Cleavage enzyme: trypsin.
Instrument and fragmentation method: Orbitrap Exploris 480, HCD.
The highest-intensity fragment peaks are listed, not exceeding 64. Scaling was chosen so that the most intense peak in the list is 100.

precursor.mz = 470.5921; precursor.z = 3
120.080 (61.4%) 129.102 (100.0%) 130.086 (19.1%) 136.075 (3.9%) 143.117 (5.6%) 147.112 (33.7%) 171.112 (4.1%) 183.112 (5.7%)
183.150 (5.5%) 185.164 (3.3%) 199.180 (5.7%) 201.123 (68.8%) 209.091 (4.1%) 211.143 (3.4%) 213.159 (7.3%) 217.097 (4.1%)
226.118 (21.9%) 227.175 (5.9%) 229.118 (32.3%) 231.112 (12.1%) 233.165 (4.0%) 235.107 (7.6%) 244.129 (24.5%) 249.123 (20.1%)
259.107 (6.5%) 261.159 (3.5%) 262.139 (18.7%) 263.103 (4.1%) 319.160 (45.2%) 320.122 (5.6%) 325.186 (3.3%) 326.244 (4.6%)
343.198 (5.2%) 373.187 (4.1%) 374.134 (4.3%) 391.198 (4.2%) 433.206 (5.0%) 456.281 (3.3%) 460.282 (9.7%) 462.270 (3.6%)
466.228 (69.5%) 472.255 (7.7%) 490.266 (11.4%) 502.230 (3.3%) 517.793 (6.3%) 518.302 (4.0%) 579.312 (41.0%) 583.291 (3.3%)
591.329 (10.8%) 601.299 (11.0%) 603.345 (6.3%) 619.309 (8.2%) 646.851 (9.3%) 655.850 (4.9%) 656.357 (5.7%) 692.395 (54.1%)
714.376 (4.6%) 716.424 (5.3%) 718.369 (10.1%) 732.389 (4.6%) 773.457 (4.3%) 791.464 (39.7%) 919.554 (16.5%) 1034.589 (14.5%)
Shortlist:
* VEFDKVLLFGDK [very high]
Modifications: none
Error: -4.1 ppm
Cleavages seen: 11 of 11
Measured neutral mass: 1408.754 Da
Fragment assignments: immonium F (120.08), y1-H2O (129.10), y1-NH3 (130.09), y1 (147.11), internal VL-CO (185.16), internal LL-CO (199.18), a2 (201.12), internal VL (213.16), internal LL (227.18), b2 (229.12), internal LF-CO (233.17), internal FD-CO (235.11), y2-H2O (244.13), internal LF (261.16), y2 (262.14), internal FD (263.10), y3 (319.16), internal FGD (320.12), internal VLL (326.24), internal DKV (343.20), internal FDK (391.20), internal LFGD (433.21), internal DKVL (456.28), y8^2 (460.28), y4 (466.23), internal FDKV (490.27), y9^2 (517.79), y5 (579.31), y10^2 (591.33), b5-H2O (601.30), b5 (619.31), y11-H2O^2 (646.85), y11^2 (655.85), y11^2 isotope (656.36), y6 (692.40), b6 (718.37), y7-H2O (773.46), y7 (791.46), y8 (919.55), y9 (1034.59)